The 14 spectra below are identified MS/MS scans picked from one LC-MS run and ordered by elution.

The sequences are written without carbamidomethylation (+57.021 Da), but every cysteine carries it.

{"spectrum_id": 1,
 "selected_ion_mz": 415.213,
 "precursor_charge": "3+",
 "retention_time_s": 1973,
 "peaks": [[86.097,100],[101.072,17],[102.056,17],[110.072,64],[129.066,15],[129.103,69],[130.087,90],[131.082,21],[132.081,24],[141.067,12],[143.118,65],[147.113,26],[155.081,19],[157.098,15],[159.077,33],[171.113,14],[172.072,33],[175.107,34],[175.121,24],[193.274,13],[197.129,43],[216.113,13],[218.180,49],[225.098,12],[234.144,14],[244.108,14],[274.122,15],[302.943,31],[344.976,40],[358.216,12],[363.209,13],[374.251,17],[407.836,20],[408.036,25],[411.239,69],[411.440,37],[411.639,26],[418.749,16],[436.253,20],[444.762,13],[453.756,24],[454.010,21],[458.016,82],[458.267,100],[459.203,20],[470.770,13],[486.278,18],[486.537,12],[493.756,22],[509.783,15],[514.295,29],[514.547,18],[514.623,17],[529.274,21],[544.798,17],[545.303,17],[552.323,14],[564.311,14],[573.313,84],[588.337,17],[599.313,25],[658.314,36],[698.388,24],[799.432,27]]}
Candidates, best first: {"TTGNATVDHLSK": "very likely, 90%"}
Assigned peaks:
m/z 86.097: imm L/I
m/z 110.072: imm H
m/z 129.103: y_1-H2O
m/z 130.087: y_1-NH3
m/z 147.113: y_1
m/z 175.107: a_2
m/z 234.144: y_2
m/z 599.313: y_5
m/z 698.388: y_6
m/z 799.432: y_7

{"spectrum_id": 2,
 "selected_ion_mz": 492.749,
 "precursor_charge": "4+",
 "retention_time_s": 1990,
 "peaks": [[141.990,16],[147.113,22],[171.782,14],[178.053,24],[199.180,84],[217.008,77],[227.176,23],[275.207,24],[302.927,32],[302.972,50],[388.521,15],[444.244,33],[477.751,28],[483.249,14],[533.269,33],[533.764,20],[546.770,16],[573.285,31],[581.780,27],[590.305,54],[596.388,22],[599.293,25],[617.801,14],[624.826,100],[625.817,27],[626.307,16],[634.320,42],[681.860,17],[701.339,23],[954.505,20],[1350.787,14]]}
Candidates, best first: {"KSLDEQANQENDALHKK": "very likely, 90%"}
Assigned peaks:
m/z 147.113: y_1
m/z 275.207: y_2
m/z 444.244: b_4
m/z 477.751: y_8 2+
m/z 533.269: y_9-NH3 2+
m/z 573.285: b_5
m/z 596.388: y_5
m/z 634.320: y_11 2+
m/z 701.339: b_6
m/z 954.505: y_8

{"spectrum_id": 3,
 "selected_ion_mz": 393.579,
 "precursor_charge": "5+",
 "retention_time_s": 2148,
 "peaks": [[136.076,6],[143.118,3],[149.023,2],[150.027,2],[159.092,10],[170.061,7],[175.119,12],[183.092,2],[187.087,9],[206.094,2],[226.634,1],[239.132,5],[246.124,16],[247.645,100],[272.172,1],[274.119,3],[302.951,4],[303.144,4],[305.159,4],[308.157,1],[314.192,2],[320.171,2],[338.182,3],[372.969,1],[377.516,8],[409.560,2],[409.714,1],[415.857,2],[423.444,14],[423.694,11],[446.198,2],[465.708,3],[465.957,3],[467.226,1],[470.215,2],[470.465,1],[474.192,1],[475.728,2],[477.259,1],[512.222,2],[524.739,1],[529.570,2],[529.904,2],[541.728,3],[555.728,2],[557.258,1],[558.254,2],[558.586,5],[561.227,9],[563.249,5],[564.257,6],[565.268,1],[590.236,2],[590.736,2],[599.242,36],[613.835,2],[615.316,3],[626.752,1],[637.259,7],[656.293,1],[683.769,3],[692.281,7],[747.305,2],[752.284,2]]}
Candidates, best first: {"SWSSRDDYSRDDYRR": "very likely, 90%"}
Assigned peaks:
m/z 136.076: imm Y
m/z 159.092: imm W
m/z 175.119: y_1
m/z 239.132: y_3-NH3 2+
m/z 246.124: a_2
m/z 247.645: y_3 2+
m/z 274.119: b_2
m/z 305.159: y_4 2+
m/z 314.192: y_2-NH3
m/z 320.171: internal YR
m/z 377.516: y_8 3+
m/z 415.857: y_9 3+
m/z 446.198: internal SSRD
m/z 474.192: internal SRDD
m/z 475.728: y_7-NH3 2+
m/z 477.259: y_3-NH3
m/z 557.258: y_8-NH3 2+
m/z 564.257: y_13 3+

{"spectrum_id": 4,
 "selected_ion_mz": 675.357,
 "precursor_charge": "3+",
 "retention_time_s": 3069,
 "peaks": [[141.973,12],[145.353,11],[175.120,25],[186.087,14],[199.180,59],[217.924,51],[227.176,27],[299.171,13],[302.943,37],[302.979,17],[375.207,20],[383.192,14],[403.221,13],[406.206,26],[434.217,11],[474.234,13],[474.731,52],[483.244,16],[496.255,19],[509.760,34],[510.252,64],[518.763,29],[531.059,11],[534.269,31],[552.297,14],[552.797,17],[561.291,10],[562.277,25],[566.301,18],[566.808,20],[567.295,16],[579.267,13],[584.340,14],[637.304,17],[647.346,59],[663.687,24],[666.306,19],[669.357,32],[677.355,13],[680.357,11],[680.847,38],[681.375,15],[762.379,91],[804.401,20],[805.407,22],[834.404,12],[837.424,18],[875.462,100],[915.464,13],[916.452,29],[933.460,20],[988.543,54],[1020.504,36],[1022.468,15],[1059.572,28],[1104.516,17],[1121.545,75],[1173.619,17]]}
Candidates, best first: {"QGLTKDAHNALLDIQSSGR": "near certain, 99%"}
Assigned peaks:
m/z 175.120: y_1
m/z 186.087: b_2
m/z 199.180: internal LL-CO
m/z 227.176: internal LL
m/z 299.171: b_3
m/z 383.192: b_4-NH3
m/z 406.206: y_4
m/z 474.234: b_9-H2O 2+
m/z 474.731: b_9-NH3 2+
m/z 483.244: b_9 2+
m/z 509.760: b_10-H2O 2+
m/z 510.252: b_10-NH3 2+
m/z 518.763: b_10 2+
m/z 534.269: y_5
m/z 566.301: b_11-H2O 2+
m/z 566.808: b_11-H2O 2+ 13C
m/z 647.346: y_6
m/z 669.357: precursor-H2O 3+
m/z 680.357: b_13-H2O 2+
m/z 680.847: b_13-NH3 2+
m/z 762.379: y_7
m/z 804.401: y_15-NH3 2+
m/z 834.404: b_8-NH3
m/z 875.462: y_8
m/z 988.543: y_9
m/z 1059.572: y_10
m/z 1173.619: y_11

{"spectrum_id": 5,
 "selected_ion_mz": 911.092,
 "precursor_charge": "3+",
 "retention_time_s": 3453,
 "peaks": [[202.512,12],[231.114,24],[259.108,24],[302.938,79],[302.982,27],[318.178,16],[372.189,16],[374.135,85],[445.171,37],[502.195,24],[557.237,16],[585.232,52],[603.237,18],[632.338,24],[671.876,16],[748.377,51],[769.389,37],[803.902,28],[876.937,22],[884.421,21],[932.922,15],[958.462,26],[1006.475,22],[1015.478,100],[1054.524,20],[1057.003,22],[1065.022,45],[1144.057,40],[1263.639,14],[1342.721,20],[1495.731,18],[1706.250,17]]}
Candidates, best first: {"[Gln->pyro-Glu]-QFDAGTVNYEQPTKDGIDHSNIGNK": "near certain, 99%"}
Assigned peaks:
m/z 231.114: a_2
m/z 259.108: b_2
m/z 318.178: y_3
m/z 372.189: internal GTVN
m/z 374.135: b_3
m/z 445.171: b_4
m/z 502.195: b_5
m/z 585.232: b_6-H2O
m/z 603.237: b_6
m/z 632.338: y_6
m/z 748.377: y_14 2+
m/z 769.389: y_7
m/z 803.902: y_15-NH3 2+
m/z 876.937: y_16 2+
m/z 884.421: y_8
m/z 958.462: y_17 2+
m/z 1006.475: y_18-H2O 2+
m/z 1015.478: y_18 2+
m/z 1054.524: y_10
m/z 1065.022: y_19 2+
m/z 1144.057: y_21 2+
m/z 1495.731: y_14

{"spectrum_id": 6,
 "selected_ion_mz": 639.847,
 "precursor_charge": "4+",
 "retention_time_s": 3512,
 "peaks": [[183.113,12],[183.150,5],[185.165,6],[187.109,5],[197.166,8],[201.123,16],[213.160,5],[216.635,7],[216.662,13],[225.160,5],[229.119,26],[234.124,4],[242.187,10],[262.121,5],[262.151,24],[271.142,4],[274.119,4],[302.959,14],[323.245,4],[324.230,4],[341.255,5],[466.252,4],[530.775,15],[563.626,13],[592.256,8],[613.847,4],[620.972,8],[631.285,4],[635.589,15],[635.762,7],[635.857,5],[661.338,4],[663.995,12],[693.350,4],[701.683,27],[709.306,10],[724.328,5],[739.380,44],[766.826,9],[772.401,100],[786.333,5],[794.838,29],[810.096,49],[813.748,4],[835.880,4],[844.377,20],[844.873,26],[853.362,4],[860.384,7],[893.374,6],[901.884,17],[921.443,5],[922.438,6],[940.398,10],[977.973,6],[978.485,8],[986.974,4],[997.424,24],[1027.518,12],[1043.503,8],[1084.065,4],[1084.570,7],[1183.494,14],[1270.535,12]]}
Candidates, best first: {"KLVIIEGDLERTEERAELAESR": "very likely, 90%"}
Assigned peaks:
m/z 185.165: internal LV-CO
m/z 213.160: internal LV
m/z 225.160: b_2-NH3
m/z 242.187: b_2
m/z 262.151: y_2
m/z 323.245: b_3-H2O
m/z 324.230: b_3-NH3
m/z 341.255: b_3
m/z 466.252: y_8 2+
m/z 530.775: y_9 2+
m/z 563.626: y_14 3+
m/z 620.972: y_16 3+
m/z 635.589: precursor-NH3 4+
m/z 663.995: y_17 3+
m/z 701.683: y_18 3+
m/z 739.380: y_19 3+
m/z 772.401: y_20 3+
m/z 810.096: y_21 3+
m/z 922.438: y_16-NH3 2+
m/z 986.974: y_17-NH3 2+
Apparently also in the isolation window: LDVGNFSWGSECCTRK, 3+, precursor 639.29. Ions: b_2 229.119, y_5 724.328, y_6 853.362, y_7 940.398, y_8 997.424, y_9 1183.494, y_10 1270.535

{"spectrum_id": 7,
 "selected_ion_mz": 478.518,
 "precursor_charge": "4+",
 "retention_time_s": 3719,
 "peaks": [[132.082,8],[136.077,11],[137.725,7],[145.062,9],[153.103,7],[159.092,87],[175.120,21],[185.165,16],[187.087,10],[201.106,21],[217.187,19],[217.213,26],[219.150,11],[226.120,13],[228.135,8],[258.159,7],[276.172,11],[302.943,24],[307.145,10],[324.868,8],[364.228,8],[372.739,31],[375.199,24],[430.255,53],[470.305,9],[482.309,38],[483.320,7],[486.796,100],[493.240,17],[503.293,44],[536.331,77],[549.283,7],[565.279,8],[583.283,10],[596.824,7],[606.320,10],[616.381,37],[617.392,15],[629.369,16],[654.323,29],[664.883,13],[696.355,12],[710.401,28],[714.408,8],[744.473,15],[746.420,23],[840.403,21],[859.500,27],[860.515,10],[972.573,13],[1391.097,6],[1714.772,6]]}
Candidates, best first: {"GSFKYAWVLDKLKAER": "near certain, 99%"}
Assigned peaks:
m/z 136.077: imm Y
m/z 145.062: b_2
m/z 159.092: imm W
m/z 175.120: y_1
m/z 276.172: internal FK
m/z 324.868: y_8 3+
m/z 364.228: y_6-NH3 2+
m/z 372.739: y_6 2+
m/z 375.199: y_3
m/z 430.255: y_7 2+
m/z 486.796: y_8 2+
m/z 503.293: y_4
m/z 536.331: y_9 2+
m/z 549.283: internal KYAW
m/z 565.279: b_5-H2O
m/z 583.283: b_5
m/z 616.381: y_5
m/z 629.369: y_10 2+
m/z 654.323: b_6
m/z 664.883: y_11 2+
m/z 744.473: y_6
m/z 746.420: y_12 2+
m/z 840.403: b_7
m/z 859.500: y_7
m/z 972.573: y_8

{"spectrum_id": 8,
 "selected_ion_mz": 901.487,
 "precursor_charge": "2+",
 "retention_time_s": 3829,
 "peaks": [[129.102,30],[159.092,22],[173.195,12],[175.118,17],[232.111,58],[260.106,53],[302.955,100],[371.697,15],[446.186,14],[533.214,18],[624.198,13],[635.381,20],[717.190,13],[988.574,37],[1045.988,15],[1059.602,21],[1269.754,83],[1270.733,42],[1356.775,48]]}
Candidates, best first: {"CVWSPLASPSTSILKR": "very likely, 90%"}
Assigned peaks:
m/z 159.092: imm W
m/z 175.118: y_1
m/z 232.111: a_2
m/z 260.106: b_2
m/z 446.186: b_3
m/z 533.214: b_4
m/z 635.381: y_12 2+
m/z 988.574: y_9
m/z 1059.602: y_10
m/z 1269.754: y_12
m/z 1356.775: y_13

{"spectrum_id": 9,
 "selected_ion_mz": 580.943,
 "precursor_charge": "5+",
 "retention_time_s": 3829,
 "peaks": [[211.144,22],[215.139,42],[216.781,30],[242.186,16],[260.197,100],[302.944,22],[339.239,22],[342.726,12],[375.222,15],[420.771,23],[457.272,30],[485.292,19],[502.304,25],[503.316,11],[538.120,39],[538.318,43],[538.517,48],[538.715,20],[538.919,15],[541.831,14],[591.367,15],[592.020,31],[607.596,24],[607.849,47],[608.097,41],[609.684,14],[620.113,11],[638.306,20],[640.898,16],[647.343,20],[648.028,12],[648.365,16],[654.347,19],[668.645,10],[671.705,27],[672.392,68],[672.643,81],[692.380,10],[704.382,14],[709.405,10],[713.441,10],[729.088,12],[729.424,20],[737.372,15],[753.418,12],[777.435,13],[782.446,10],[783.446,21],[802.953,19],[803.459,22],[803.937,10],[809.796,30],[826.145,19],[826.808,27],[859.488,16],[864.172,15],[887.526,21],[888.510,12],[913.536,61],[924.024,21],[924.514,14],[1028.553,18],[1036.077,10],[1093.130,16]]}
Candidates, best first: {"TIPIKYPLKEIVVIHQDPEALKDIK": "near certain, 99%"}
Assigned peaks:
m/z 215.139: b_2
m/z 242.186: y_2-H2O
m/z 260.197: y_2
m/z 339.239: internal PIK
m/z 375.222: y_3
m/z 457.272: y_8 2+
m/z 502.304: internal PIKY
m/z 503.316: y_4
m/z 647.343: y_11 2+
m/z 654.347: internal PEALKD
m/z 729.088: y_19 3+
m/z 729.424: y_19 3+ 13C
m/z 753.418: y_13 2+
m/z 783.446: y_20 3+
m/z 802.953: y_14 2+
m/z 803.459: y_14 2+ 13C
m/z 826.145: y_21 3+
m/z 859.488: y_15 2+
m/z 913.536: y_8
m/z 924.024: y_16 2+
m/z 1028.553: y_9
m/z 1036.077: y_18-NH3 2+
m/z 1093.130: y_19 2+

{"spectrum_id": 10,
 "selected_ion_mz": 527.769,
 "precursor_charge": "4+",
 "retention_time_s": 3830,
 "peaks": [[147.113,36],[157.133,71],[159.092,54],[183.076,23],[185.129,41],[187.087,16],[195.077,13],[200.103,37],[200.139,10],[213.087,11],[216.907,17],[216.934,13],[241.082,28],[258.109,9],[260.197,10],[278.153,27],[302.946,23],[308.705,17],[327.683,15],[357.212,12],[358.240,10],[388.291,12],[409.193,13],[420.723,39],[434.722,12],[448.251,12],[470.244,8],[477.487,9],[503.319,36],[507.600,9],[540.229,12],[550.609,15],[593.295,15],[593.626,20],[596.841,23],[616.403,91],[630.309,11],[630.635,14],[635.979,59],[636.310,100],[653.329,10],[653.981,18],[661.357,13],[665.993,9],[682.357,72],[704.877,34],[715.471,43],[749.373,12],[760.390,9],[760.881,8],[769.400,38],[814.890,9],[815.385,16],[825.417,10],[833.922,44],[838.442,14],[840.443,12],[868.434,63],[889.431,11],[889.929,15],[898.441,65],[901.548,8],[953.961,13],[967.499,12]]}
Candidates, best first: {"LAQEEESEAKRLAIMMMK": "near certain, 99%"}
Assigned peaks:
m/z 147.113: y_1
m/z 157.133: a_2
m/z 185.129: b_2
m/z 278.153: y_2
m/z 409.193: y_3
m/z 540.229: y_4
m/z 596.841: y_10 2+
m/z 636.310: b_11 2+
m/z 661.357: y_11 2+
m/z 704.877: y_12 2+
m/z 760.390: y_13-H2O 2+
m/z 760.881: y_13-NH3 2+
m/z 769.400: y_13 2+
m/z 825.417: y_14-NH3 2+
m/z 833.922: y_14 2+
m/z 889.431: y_15-H2O 2+
m/z 889.929: y_15-NH3 2+
m/z 898.441: y_15 2+
m/z 953.961: y_16-NH3 2+

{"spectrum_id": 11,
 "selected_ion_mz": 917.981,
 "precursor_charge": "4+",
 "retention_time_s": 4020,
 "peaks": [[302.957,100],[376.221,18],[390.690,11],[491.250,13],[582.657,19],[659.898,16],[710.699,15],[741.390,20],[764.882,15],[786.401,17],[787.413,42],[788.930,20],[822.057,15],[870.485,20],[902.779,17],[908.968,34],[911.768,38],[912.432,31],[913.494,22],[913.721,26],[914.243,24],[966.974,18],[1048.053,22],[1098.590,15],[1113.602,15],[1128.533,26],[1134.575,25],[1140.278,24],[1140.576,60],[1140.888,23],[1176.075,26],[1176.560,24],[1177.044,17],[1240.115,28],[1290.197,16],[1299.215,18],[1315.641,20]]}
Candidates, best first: {"HLQETKLQLVKEEYITSALESTEEKLHDAASK": "very likely, 90%"}
Assigned peaks:
m/z 376.221: y_4
m/z 491.250: y_5
m/z 659.898: b_11 2+
m/z 741.390: y_7
m/z 788.930: b_13 2+
m/z 870.485: b_14 2+
m/z 908.968: y_17 2+
m/z 913.494: precursor-H2O 4+
m/z 913.721: precursor-NH3 4+
m/z 1048.053: b_18-NH3 2+
m/z 1098.590: b_28 3+
m/z 1140.278: y_30 3+
m/z 1176.075: y_21 2+
m/z 1240.115: y_22 2+
m/z 1315.641: y_12

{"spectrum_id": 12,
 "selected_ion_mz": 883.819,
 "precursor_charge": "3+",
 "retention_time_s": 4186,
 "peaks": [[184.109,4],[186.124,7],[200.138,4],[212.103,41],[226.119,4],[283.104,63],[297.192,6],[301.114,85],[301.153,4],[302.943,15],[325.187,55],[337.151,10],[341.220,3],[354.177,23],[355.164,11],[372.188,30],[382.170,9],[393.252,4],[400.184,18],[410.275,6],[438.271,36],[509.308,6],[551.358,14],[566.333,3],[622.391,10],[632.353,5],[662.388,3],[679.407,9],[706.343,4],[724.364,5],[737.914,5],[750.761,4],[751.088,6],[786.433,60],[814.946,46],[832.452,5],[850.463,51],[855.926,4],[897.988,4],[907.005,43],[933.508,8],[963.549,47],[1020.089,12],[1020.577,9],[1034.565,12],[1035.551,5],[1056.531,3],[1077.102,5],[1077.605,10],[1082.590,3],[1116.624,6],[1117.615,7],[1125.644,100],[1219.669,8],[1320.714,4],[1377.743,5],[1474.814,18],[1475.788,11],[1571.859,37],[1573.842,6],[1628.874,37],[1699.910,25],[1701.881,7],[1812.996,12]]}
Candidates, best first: {"EGNVPNIIIAGPPGTGKTTSILCLAR": "near certain, 99%"}
Assigned peaks:
m/z 184.109: internal PN-CO
m/z 186.124: internal GK
m/z 212.103: internal PN
m/z 226.119: internal AGP
m/z 283.104: b_3-H2O
m/z 301.114: b_3
m/z 325.187: internal PNI
m/z 341.220: internal NII
m/z 372.188: a_4
m/z 382.170: b_4-H2O
m/z 400.184: b_4
m/z 438.271: internal PNII
m/z 551.358: internal PNIII
m/z 622.391: internal PNIIIA
m/z 632.353: y_5
m/z 706.343: b_7-H2O
m/z 724.364: b_7
m/z 737.914: y_14 2+
m/z 786.433: y_15 2+
m/z 814.946: y_16 2+
m/z 850.463: y_17 2+
m/z 897.988: y_18-H2O 2+
m/z 907.005: y_18 2+
m/z 933.508: y_8
m/z 963.549: y_19 2+
m/z 1020.089: y_20 2+
m/z 1034.565: y_9
m/z 1077.102: y_21 2+
m/z 1077.605: y_21 2+ 13C
m/z 1116.624: y_22-H2O 2+
m/z 1125.644: y_22 2+
m/z 1219.669: y_11
m/z 1320.714: y_12
m/z 1377.743: y_13
m/z 1474.814: y_14
m/z 1571.859: y_15
m/z 1628.874: y_16
m/z 1699.910: y_17
m/z 1812.996: y_18

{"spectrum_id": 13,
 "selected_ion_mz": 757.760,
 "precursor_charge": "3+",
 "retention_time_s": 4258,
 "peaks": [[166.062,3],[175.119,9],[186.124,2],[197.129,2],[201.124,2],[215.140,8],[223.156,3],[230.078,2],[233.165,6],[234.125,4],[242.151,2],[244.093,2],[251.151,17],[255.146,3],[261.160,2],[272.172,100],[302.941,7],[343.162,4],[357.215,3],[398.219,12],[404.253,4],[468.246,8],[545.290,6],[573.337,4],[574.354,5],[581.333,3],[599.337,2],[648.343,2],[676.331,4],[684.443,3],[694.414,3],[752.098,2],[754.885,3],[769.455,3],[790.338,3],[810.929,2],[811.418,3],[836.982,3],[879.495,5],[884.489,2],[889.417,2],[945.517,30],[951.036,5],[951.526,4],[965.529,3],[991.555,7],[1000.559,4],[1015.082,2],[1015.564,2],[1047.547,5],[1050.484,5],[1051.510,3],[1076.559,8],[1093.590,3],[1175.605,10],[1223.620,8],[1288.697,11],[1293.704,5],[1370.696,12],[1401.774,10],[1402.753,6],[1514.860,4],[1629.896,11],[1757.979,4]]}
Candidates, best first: {"EIKDILIQYDRTLLVADPR": "very likely, 90%"}
Assigned peaks:
m/z 175.119: y_1
m/z 215.140: a_2
m/z 255.146: y_2-NH3
m/z 272.172: y_2
m/z 357.215: internal IKD
m/z 404.253: b_7-H2O 2+
m/z 468.246: b_4-H2O
m/z 581.333: b_5-H2O
m/z 599.337: b_5
m/z 694.414: b_6-H2O
m/z 752.098: precursor-NH3 3+
m/z 836.982: y_14 2+
m/z 951.036: y_16 2+
m/z 991.555: b_17-H2O 2+
m/z 1000.559: b_17 2+
m/z 1015.082: y_17 2+

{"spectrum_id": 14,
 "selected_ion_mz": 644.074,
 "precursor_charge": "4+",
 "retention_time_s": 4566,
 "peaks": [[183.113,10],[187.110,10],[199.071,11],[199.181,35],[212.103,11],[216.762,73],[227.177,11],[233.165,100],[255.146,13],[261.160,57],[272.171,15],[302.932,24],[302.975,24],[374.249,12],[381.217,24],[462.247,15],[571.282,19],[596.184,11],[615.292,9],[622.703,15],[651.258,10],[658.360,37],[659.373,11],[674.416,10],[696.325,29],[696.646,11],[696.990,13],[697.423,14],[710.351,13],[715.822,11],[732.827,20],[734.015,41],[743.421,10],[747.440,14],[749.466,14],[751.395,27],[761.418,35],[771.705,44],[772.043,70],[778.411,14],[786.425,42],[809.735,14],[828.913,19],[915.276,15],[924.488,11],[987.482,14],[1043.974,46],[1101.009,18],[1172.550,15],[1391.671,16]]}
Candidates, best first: {"FLIIDEADRMIDSMHQSWLPR": "very likely, 90%"}
Assigned peaks:
m/z 199.181: internal LI-CO
m/z 227.177: internal LI
m/z 233.165: a_2
m/z 255.146: y_2-NH3
m/z 261.160: b_2
m/z 272.171: y_2
m/z 374.249: b_3
m/z 462.247: y_7 2+
m/z 571.282: y_9 2+
m/z 658.360: y_5
m/z 696.325: y_17 3+
m/z 734.015: y_18 3+
m/z 771.705: y_19 3+
m/z 772.043: y_19 3+ 13C
m/z 786.425: y_6
m/z 828.913: y_13 2+
m/z 1043.974: y_17 2+

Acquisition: Source organism: Homo sapiens. The sample: strain: HEK293; material: cells; extract: FLAG immunoprecipitation. Protease: trypsin. MS/MS on Q Exactive HF, fragmentation by HCD.